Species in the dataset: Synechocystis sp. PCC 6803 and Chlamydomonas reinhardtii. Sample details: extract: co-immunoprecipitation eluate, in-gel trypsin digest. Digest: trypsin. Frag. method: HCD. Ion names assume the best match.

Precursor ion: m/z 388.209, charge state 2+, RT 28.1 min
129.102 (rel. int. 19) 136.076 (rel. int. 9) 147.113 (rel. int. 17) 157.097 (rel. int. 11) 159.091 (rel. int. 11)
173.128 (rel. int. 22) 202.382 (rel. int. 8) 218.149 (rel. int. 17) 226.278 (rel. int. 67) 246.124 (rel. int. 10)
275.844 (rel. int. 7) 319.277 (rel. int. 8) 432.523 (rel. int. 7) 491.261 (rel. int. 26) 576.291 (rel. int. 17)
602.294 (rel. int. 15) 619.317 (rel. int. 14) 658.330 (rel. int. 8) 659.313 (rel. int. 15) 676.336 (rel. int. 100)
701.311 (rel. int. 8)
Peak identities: 147.113 y1; 218.149 y2; 491.261 y4; 619.317 y5; 676.336 y6; 157.097 b2; 602.294 y5-NH3; 658.330 y6-H2O; 659.313 y6-NH3; 129.102 a2; 159.091 W immonium
Call: VGQSWAK, 0.99
Explained intensity: 61% | Bond coverage: 5 of 6 | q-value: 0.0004 | Observed mass: 774.403 Da | Order not fixed by the main ion series: S4-W5